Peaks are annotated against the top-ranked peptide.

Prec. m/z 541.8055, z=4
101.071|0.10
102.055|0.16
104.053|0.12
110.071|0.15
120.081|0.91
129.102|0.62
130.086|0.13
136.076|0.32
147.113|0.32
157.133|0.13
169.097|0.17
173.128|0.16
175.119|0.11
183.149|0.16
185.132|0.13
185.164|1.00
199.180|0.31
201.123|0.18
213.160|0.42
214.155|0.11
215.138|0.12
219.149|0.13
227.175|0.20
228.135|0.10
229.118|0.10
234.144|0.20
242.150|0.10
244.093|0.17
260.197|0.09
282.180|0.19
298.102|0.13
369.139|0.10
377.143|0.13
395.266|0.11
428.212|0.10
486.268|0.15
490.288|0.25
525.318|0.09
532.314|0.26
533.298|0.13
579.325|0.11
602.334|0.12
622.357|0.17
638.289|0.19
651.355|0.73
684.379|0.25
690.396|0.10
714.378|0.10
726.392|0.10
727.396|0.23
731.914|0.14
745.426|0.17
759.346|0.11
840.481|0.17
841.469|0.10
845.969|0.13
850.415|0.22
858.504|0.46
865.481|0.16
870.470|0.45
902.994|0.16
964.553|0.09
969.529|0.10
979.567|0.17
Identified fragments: y1 = 147.113, y6 = 622.357, y8 = 865.481, y9 = 964.553, y13(2+) = 731.914, y15(2+) = 845.969, y16(2+) = 902.994, y16(3+) = 602.334, y17(3+) = 651.355, y18(3+) = 684.379, b2 = 213.160, y1-18 = 129.102, y1-17 = 130.086, a2 = 185.164, int. GIA = 242.150, int. FND = 377.143, immonium Q = 101.071, immonium E = 102.055, immonium F = 120.081, immonium Y = 136.076
Best candidate: IVFNDIKQELVDKGIAAYK - 50%; alternatively IVFNDIKQELVDKGLAAYK - 50%
The sequence fits with Ile and with Leu.
Measured neutral mass: 2163.193 Da

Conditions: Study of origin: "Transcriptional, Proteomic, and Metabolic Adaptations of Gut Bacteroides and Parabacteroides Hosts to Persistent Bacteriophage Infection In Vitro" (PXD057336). Proteins were digested with trypsin. Fragmentation was carried out by HCD, with Orbitrap Exploris 480 as the instrument.